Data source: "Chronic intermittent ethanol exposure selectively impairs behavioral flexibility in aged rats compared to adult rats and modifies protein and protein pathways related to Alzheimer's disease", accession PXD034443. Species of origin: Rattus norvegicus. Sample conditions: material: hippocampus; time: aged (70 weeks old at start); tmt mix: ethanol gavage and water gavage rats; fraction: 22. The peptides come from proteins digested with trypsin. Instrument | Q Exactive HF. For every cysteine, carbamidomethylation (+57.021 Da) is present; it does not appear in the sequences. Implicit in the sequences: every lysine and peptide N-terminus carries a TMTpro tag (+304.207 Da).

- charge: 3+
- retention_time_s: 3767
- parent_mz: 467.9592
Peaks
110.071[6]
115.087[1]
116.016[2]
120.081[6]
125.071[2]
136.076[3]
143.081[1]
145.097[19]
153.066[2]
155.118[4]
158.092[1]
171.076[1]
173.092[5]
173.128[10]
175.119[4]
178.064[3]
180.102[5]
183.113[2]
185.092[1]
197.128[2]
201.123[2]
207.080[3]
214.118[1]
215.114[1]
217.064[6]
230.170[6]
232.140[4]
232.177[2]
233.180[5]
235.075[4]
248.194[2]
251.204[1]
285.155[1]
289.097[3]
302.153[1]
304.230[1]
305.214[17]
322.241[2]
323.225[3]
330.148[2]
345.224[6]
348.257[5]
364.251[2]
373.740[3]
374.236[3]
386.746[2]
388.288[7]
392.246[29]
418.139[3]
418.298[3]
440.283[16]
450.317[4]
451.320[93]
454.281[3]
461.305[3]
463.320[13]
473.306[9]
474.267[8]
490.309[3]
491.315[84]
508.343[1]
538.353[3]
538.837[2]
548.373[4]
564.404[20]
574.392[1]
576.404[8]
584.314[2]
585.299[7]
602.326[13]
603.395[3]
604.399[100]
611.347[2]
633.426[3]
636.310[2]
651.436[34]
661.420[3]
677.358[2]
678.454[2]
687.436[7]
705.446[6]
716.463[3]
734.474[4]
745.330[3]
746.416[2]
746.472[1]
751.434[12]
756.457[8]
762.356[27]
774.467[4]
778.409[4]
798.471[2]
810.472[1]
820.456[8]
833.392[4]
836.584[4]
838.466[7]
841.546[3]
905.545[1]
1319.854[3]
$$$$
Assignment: SVLM[Oxidation]SLK (0.99)
Mods: oxidation on M4
Molecular formula: C50[13C]14H114N10[15N]4O17S
Error: -0.0 ppm
Protein match: Clathrin light chain B (Cltb, P08082)
Residues: 217-223
Stretches of unproven order: none
Identified fragments: int(SL-CO) at 173.128, int(SL-H2O) at 183.113, int(SL) at 201.123, int(M[Oxidation]S-CO) at 207.080, int(M[Oxidation]S-H2O) at 217.064, int(M[Oxidation]S) at 235.075, whole tag at 305.214, a1 at 364.251, b1 at 392.246, y1 at 451.320, a2 at 463.320, b2-H2O at 473.306, b2 at 491.315, y2 at 564.404, a3 at 576.404, b3 at 604.399, y3-H2O at 633.426, y3 at 651.436, b4-CH4SO at 687.436, y4-CH4SO at 734.474, b4 at 751.434, b5-CH4SO at 774.467, y4 at 798.471, a5 at 810.472, b5-H2O at 820.456, b5 at 838.466